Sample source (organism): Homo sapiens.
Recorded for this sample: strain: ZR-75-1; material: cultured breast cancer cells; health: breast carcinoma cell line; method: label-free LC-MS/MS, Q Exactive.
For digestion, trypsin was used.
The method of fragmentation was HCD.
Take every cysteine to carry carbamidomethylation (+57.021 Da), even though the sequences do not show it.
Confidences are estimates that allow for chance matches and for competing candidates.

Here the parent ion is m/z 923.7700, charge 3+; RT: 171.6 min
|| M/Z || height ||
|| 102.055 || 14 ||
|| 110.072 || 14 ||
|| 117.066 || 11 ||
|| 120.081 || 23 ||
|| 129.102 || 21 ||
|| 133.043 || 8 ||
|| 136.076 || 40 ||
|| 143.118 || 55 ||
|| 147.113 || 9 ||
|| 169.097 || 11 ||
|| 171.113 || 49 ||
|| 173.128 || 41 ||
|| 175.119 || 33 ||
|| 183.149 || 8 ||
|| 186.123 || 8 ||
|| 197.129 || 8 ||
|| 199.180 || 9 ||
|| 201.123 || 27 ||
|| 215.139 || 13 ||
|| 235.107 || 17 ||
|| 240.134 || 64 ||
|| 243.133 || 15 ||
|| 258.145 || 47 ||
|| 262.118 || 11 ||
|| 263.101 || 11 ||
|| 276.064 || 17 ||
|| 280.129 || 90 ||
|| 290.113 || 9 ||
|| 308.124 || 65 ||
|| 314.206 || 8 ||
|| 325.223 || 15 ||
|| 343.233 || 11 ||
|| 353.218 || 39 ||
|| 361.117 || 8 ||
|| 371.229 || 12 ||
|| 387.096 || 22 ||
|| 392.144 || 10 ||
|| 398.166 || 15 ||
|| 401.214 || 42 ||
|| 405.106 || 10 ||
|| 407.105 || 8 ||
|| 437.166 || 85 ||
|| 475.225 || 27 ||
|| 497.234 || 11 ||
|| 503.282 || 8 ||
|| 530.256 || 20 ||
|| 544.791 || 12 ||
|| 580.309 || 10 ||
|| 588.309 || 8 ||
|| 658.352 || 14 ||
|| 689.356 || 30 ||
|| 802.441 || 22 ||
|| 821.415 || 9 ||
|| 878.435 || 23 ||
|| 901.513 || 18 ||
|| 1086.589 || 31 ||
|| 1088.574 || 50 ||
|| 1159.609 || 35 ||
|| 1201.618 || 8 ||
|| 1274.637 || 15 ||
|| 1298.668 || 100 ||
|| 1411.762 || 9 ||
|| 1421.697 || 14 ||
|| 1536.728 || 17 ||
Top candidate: AVSIIECDMNVDFDAPLGYKEPER at M+1
ID confidence: 90%
Molecular formula: C120H186N30O41S2 | Intensity explained: 57% | Source protein: Ubiquitin recognition factor in ER-associated degradation protein 1 (UFD1, Q92890) | Position in protein: 179-202 | Species: Homo sapiens
Fragment ions: 175.12: y1, 401.21: y3, 530.26: y4, 658.35: y5, 821.42: y6, 878.44: y7, 1088.57: y9, 544.79: y9++, 1159.61: y10, 580.31: y10++, 1274.64: y11, 1421.70: y12, 1536.73: y13, 171.11: b2, 258.15: b3, 371.23: b4, 240.13: b3-H2O, 353.22: b4-H2O, 143.12: a2, 343.23: a4, 169.10: internal AP, 173.13: internal SI-CO, 201.12: internal SI, 215.14: internal IE-CO, 235.11: internal DF-CO, 243.13: internal IE, 263.10: internal DF, 276.06: internal CD, 314.21: internal SII, 361.12: internal DMN, 387.10: internal ECD-H2O, 405.11: internal ECD, 407.11: internal CDM, 102.06: imm(E), 120.08: imm(F), 133.04: imm(C(cam)), 136.08: imm(Y)